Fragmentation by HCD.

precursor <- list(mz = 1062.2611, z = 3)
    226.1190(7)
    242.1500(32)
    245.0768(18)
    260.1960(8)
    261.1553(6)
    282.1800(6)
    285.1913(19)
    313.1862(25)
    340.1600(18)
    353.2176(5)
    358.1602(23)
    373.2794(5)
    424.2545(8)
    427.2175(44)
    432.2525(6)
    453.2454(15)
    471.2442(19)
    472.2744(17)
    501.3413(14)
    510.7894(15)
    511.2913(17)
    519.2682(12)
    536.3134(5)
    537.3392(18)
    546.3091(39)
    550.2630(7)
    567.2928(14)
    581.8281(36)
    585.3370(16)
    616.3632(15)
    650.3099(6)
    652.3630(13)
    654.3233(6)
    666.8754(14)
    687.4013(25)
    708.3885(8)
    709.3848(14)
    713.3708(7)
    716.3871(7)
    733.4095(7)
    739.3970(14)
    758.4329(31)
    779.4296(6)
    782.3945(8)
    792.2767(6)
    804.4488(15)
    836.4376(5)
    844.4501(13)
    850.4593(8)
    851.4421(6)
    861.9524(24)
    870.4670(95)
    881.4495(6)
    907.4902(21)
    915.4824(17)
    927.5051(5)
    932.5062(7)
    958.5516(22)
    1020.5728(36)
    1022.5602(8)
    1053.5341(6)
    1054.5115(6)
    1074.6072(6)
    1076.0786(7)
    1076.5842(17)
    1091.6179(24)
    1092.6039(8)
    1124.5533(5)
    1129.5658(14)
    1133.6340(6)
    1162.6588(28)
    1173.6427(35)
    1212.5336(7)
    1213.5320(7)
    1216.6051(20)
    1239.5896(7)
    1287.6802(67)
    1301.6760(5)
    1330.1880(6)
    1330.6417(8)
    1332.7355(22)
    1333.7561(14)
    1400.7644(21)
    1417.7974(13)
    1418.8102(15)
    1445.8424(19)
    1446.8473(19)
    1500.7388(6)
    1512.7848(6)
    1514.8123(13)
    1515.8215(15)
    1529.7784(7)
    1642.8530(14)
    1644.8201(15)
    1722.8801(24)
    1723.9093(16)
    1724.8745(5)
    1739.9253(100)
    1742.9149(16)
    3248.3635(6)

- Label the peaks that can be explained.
  1739.93	y(17)
870.47	y(17)²⁺
1287.68	y(12)
427.22	int. PTLD
1020.57	b(11)
1173.64	y(11)
242.15	b(3)
758.43	y(7)
1162.66	b(13)
687.40	y(6)
313.19	b(4)
1722.88	y(17)-NH3
1091.62	b(12)
861.95	y(17)-NH3²⁺
958.55	y(9)
1332.74	b(15)
907.49	b(10)
1400.76	y(13)
1446.85	b(16) iso1
285.19	a(4)
1445.84	b(16)
340.16	int. PGAN
537.34	int. PALAAL
511.29	b(6)
1515.82	y(14) iso1
616.36	y(5)
453.25	int. PGANL
1642.85	y(16)
739.40	b(8)
501.34	y(4)
1514.81	y(14)
260.20	y(2)
424.25	int. PALAA
226.12	int. GAP
282.18	int. PAL
1074.61	y(22)-NH3²⁺
353.22	int. PALA
373.28	y(3)
836.44	b(9)

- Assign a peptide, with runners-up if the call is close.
  1. ALGAPTLDPALAALGLPGANLNSQSLAADQLLK (99%)

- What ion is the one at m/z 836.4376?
  Identity of m/z 836.4376: b(9) - the first 9 residues (ALGAPTLDP), charge 1+.

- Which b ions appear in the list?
  b3, b4, b6, b8, b9, b10, b11, b12, b13, b15 and b16.

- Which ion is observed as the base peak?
  The ion y(17) gives the peak at m/z 1739.9253; it corresponds to the last 17 residues (PGANLNSQSLAADQLLK), charge 1+.